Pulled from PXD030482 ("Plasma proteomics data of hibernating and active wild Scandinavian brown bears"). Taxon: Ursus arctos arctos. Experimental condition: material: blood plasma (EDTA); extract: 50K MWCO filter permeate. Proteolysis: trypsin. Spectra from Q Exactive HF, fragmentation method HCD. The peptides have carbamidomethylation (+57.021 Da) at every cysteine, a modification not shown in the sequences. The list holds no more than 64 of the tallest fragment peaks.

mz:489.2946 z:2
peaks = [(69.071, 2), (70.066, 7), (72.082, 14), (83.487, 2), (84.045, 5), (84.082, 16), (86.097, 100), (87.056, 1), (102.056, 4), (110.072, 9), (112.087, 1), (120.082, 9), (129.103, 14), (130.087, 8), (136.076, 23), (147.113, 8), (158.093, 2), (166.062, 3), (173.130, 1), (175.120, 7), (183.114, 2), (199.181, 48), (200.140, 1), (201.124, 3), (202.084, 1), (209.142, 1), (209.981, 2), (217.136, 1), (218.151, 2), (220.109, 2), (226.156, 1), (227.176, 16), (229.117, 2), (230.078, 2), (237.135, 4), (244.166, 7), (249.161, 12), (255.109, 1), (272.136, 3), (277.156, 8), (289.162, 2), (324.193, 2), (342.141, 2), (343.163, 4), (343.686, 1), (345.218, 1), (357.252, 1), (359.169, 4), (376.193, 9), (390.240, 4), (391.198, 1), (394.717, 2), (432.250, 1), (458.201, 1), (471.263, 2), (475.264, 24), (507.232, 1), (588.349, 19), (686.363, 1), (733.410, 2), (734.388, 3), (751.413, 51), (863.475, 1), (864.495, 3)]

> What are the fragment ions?
imm(L/I): 86.097
y6: 751.413
a2: 199.181
y4: 475.264
imm(Y): 136.076
y5: 588.349
b2: 227.176
imm(V): 72.082
IY-CO internal: 249.161
y3: 376.193
IY internal: 277.156
y1: 175.120
y3-NH3: 359.169
b3: 390.240
y2-NH3: 272.136
y7: 864.495
y6-NH3: 734.388
y2: 289.162
y1-NH3: 158.093
SN internal: 202.084
imm(N): 87.056
imm(R-NH3): 112.087

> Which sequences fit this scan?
{"LIYLVSNR": "99%"}

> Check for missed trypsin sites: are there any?
None present.

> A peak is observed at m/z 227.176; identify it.
It is b2 at m/z 227.176: the first 2 residues (LI), charge 1+.

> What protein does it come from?
Ig-like domain-containing protein (A0A452TSE4, Ursus maritimus), residues 72 to 79.